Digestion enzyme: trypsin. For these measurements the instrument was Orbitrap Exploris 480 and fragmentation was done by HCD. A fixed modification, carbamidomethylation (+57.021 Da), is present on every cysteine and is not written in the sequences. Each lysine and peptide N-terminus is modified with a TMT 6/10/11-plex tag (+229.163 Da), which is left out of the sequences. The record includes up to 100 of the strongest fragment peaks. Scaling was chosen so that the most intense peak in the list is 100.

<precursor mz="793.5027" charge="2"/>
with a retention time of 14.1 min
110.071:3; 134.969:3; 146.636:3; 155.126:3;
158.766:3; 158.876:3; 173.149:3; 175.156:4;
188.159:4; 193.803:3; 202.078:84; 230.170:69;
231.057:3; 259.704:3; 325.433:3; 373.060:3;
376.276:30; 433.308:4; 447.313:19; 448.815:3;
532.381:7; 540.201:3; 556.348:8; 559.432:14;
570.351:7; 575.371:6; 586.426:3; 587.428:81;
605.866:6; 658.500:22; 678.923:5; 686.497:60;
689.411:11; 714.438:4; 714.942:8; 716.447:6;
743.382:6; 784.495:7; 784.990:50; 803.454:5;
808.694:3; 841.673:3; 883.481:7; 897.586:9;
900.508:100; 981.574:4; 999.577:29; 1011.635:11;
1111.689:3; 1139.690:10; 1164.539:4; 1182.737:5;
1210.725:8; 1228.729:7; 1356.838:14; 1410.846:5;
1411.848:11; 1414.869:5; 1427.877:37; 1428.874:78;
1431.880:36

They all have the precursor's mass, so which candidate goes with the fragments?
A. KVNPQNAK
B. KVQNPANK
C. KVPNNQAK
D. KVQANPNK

(C)

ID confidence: 0.99
Peaks accounted for: y6 (900.508); b1 (587.428); whole tag (230.170); b2 (686.497); prec-NH3^2+ (784.990); y1 (376.276); y7 (999.577); a2 (658.500); y2 (447.313); a1 (559.432); y4 (689.411); b5 (1011.635); b6 (1139.690); b4 (897.586); b7 (1210.725); prec-H2O^2+ (784.495); b6^2+ (570.351); y6-NH3 (883.481); y3 (575.371); b7^2+ (605.866); a7 (1182.737); y5 (803.454)